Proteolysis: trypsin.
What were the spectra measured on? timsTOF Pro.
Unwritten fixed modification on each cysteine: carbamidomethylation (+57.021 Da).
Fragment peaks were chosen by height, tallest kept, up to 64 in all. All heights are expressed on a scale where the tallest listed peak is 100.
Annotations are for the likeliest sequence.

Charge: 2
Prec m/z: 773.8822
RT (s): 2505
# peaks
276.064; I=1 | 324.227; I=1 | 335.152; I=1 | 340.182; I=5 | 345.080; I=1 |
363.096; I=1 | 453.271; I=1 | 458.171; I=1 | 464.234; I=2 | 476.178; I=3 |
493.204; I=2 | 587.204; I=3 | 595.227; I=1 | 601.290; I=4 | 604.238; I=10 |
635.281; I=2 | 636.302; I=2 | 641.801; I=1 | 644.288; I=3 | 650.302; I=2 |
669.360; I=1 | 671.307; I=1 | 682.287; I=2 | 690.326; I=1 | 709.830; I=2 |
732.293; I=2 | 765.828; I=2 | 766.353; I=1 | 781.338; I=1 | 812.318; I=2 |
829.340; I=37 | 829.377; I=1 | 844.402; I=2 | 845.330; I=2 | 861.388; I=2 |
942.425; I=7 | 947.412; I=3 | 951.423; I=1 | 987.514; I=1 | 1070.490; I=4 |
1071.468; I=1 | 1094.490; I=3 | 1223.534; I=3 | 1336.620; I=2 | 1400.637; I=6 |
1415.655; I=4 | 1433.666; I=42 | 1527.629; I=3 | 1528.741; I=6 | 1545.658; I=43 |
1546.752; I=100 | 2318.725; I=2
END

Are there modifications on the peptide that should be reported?
No.

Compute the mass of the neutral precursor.
1545.750 Da = 2 × (m/z − 1.00728).

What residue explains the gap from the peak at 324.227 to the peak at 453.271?
The observed gap, 129.044, agrees with the residue mass of glutamate (E), 129.043.

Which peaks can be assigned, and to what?
464.234 (y4); 601.290 (y5 +H); 947.412 (y8 +SCV); 1094.490 (y9 +F); 1223.534 (y10 +E); 1336.620 (y11 +L); 1433.666 (y12 +P); 324.227 (b3 +IPL); 453.271 (b4 +E); 650.302 (b11++); 1400.637 (b12 +T); 1415.655 (y12-H2O); 669.360 (b6-H2O); 829.377 (b7-H2O); 1546.752 (precursor)

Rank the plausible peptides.
IPLEFSCVHSETK
Match probability: 0.99
Probable second peptide in the scan: CDSLQIPHMECR, 2+, precursor 773.33. Ions: 276.064 (b2); 363.096 (b3); 476.178 (b4); 595.227 (y4); 604.238 (b5); 732.293 (y5); 829.340 (y6); 942.425 (y7); 1070.490 (y8)